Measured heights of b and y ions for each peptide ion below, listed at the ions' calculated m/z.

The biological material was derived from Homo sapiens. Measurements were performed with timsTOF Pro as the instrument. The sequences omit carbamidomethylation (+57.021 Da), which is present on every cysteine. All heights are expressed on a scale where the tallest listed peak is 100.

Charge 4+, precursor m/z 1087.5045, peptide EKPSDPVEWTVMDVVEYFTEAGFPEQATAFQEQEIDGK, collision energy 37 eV
<peaks>
204.134 -- 54 [y2]
319.161 -- 58 [y3]
432.245 -- 72 [y4]
442.230 -- 20 [b4]
473.727 -- 59 [y8++]
547.262 -- 28 [y9++]
557.257 -- 35 [b5]
561.288 -- 33 [y5]
582.780 -- 35 [y10++]
585.277 -- 33 [b10++]
633.304 -- 20 [y11++]
634.812 -- 53 [b11++]
654.309 -- 37 [b6]
668.823 -- 43 [y12++]
689.346 -- 37 [y6]
700.332 -- 24 [b12++]
732.852 -- 33 [y13++]
753.378 -- 46 [b7]
757.845 -- 12 [b13++]
807.379 -- 49 [b14++]
818.389 -- 70 [y7]
845.900 -- 52 [y15++]
856.914 -- 26 [b15++]
882.420 -- 36 [b8]
919.434 -- 25 [y16++]
921.435 -- 69 [b16++]
946.448 -- 100 [y8]
947.945 -- 49 [y17++]
983.463 -- 30 [y18++]
1002.967 -- 39 [b17++]
1047.984 -- 64 [y19++]
1068.500 -- 17 [b9]
1076.501 -- 22 [b18++]
1093.516 -- 59 [y9]
1098.508 -- 35 [y20++]
1127.025 -- 68 [b19++]
1164.553 -- 14 [y10]
1169.547 -- 19 [b10]
1172.042 -- 29 [y21++]
1191.546 -- 30 [b20++]
1227.064 -- 26 [b21++]
1253.574 -- 26 [y22++]
1255.575 -- 22 [b22++]
1265.601 -- 23 [y11]
1268.616 -- 9 [b11]
1329.109 -- 22 [b23++]
1336.638 -- 4 [y12]
1417.164 -- 50 [y25++]
1541.705 -- 21 [b27++]
1613.752 -- 16 [b14]
1627.747 -- 36 [b29++]
</peaks>

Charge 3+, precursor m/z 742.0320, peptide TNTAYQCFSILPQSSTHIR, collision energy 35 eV
<peaks>
317.146 -- 97 [b3]
350.690 -- 79 [y6++]
425.262 -- 32 [y3]
463.246 -- 77 [y8++]
519.788 -- 59 [y9++]
526.310 -- 48 [y4]
551.246 -- 63 [b5]
613.342 -- 82 [y5]
679.305 -- 87 [b6]
700.374 -- 100 [y6]
773.396 -- 80 [y13++]
828.432 -- 46 [y7]
837.425 -- 93 [y14++]
839.335 -- 23 [b7]
918.957 -- 57 [y15++]
925.485 -- 65 [y8]
954.475 -- 56 [y16++]
1004.999 -- 50 [y17++]
1038.569 -- 8 [y9]
1151.653 -- 38 [y10]
1238.685 -- 46 [y11]
1299.604 -- 32 [b11]
1385.754 -- 43 [y12]
</peaks>

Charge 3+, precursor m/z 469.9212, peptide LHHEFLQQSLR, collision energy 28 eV
<peaks>
375.235 -- 41 [y3]
388.209 -- 67 [b3]
389.206 -- 41 [b6++]
503.294 -- 44 [y4]
517.252 -- 42 [b4]
631.352 -- 100 [y5]
664.320 -- 31 [b5]
744.436 -- 33 [y6]
777.404 -- 48 [b6]
891.505 -- 44 [y7]
</peaks>

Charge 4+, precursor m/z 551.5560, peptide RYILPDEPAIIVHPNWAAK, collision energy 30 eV
<peaks>
320.172 -- 34 [b2]
412.214 -- 44 [y7++]
433.256 -- 52 [b3]
444.235 -- 28 [b7++]
475.266 -- 41 [y4]
518.290 -- 33 [y9++]
546.340 -- 100 [b4]
574.832 -- 36 [y10++]
589.309 -- 23 [y5]
610.351 -- 20 [y11++]
643.393 -- 21 [b5]
658.877 -- 27 [y12++]
686.362 -- 25 [y6]
758.420 -- 30 [b6]
759.427 -- 10 [b13++]
823.421 -- 19 [y7]
829.438 -- 18 [y15++]
887.462 -- 9 [b7]
922.489 -- 10 [y8]
1035.573 -- 16 [y9]
1148.657 -- 31 [y10]
</peaks>

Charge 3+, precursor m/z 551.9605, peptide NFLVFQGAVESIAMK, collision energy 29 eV
<peaks>
278.153 -- 20 [y2]
375.203 -- 19 [b3]
389.212 -- 100 [y7++]
474.271 -- 52 [b4]
621.340 -- 68 [b5]
640.339 -- 62 [y12++]
678.349 -- 22 [y6]
777.417 -- 40 [y7]
848.455 -- 58 [y8]
905.476 -- 73 [y9]
</peaks>

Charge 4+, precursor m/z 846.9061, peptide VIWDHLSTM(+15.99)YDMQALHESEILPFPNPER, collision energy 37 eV
<peaks>
306.659 -- 22 [y5++]
380.193 -- 24 [y6++]
399.239 -- 7 [b3]
401.214 -- 24 [y3]
428.719 -- 24 [y7++]
485.261 -- 26 [y8++]
514.266 -- 19 [b4]
515.257 -- 13 [y4]
612.310 -- 100 [y5]
651.325 -- 13 [b5]
689.311 -- 25 [b11++]
754.831 -- 7 [b12++]
759.378 -- 17 [y6]
764.409 -- 26 [b6]
839.433 -- 26 [y14++]
851.441 -- 10 [b7]
856.431 -- 86 [y7]
969.515 -- 21 [y8]
1043.972 -- 25 [b17++]
1062.015 -- 11 [y18++]
1087.488 -- 23 [b18++]
1152.009 -- 20 [b19++]
1208.551 -- 23 [b20++]
1262.587 -- 5 [b10]
1265.093 -- 12 [b21++]
1267.588 -- 8 [y21++]
1427.717 -- 15 [y12]
</peaks>

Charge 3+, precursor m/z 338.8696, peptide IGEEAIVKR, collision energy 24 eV
<peaks>
303.214 -- 71 [y2]
402.282 -- 64 [y3]
515.366 -- 100 [y4]
586.404 -- 32 [y5]
715.446 -- 61 [y6]
844.489 -- 40 [y7]
</peaks>